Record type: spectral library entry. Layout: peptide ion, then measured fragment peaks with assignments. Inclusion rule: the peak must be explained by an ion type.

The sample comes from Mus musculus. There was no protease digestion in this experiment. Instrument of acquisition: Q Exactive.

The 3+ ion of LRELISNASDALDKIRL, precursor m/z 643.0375
[
1927.089 ... 1000 [p]
1814.005 ... 87 [y16]
1796.012 ... 27 [b16]
1170.613 ... 19 [b11]
1099.571 ... 49 [b10]
1030.586 ... 58 [y9]
943.556 ... 44 [y8]
897.512 ... 41 [b8]
828.530 ... 64 [y7]
826.476 ... 57 [b7]
757.491 ... 36 [y6]
625.404 ... 36 [b5]
529.382 ... 42 [y4]
512.320 ... 18 [b4]
401.286 ... 15 [y3]
]
How sure: confident

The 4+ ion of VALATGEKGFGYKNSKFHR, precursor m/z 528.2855
[
2011.044 ... 772 [y18]
1993.034 ... 109 [y18-18]
1940.011 ... 1000 [y17]
1922.002 ... 217 [y17-18]
1826.932 ... 893 [y16]
1808.922 ... 176 [y16-18]
1755.887 ... 698 [y15]
1737.872 ... 94 [y15-18]
1654.846 ... 302 [y14]
1637.826 ... 19 [y14-17]
1597.828 ... 35 [y13]
1468.779 ... 127 [y12]
1323.665 ... 20 [y11-17]
916.513 ... 16 [y7]
788.413 ... 128 [y6]
771.390 ... 20 [y6-17]
674.374 ... 48 [y5]
670.848 ... 78 [y11^2]
587.343 ... 27 [y4]
459.248 ... 49 [y3]
458.759 ... 15 [y7^2]
312.178 ... 17 [y2]
284.197 ... 24 [b3]
256.165 ... 15 [int ALA]
185.129 ... 89 [int AL]
175.119 ... 60 [y1]
171.113 ... 163 [b2]
157.134 ... 115 [int AL-28]
143.118 ... 183 [a2]
136.076 ... 20 [Y immonium]
120.081 ... 15 [F immonium]
110.072 ... 15 [H immonium]
102.055 ... 19 [E immonium]
]
How sure: confident

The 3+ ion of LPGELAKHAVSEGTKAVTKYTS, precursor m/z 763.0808
[
2287.231 ... 1000 [p]
2182.181 ... 92 [b21]
2174.138 ... 182 [y21]
2164.174 ... 20 [b21-18]
2156.135 ... 35 [y21-18]
2081.125 ... 76 [b20]
2077.087 ... 41 [y20]
2063.117 ... 34 [b20-18]
1918.072 ... 29 [b19]
1891.020 ... 17 [y18]
1789.956 ... 15 [b18]
1777.948 ... 16 [y17]
1706.922 ... 14 [y16]
1689.913 ... 19 [y16-17]
1578.820 ... 22 [y15]
1518.797 ... 19 [b15]
1271.651 ... 16 [y12]
1016.581 ... 17 [b10]
397.208 ... 15 [b4]
207.097 ... 14 [y2]
183.149 ... 15 [a2]
136.075 ... 22 [Y immonium]
]
How sure: confident

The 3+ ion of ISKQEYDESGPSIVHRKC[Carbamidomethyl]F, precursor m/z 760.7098
[
2280.103 ... 1000 [p]
2167.028 ... 251 [y18]
2079.990 ... 297 [y17]
2061.969 ... 35 [y17-18]
1951.894 ... 163 [y16]
1934.867 ... 144 [y16-17]
1823.837 ... 188 [y15]
1694.791 ... 157 [y14]
1531.730 ... 70 [y13]
1416.707 ... 65 [y12]
1398.706 ... 17 [y12-18]
1287.666 ... 64 [y11]
1200.638 ... 47 [y10]
1143.611 ... 55 [y9]
967.445 ... 36 [y16-18^2]
903.409 ... 22 [y15-18^2]
846.440 ... 81 [y6]
747.371 ... 86 [y5]
723.013 ... 17 [y18^3]
610.313 ... 28 [y4]
457.277 ... 29 [b4]
216.134 ... 67 [int SK]
110.072 ... 19 [H immonium]
]
How sure: confident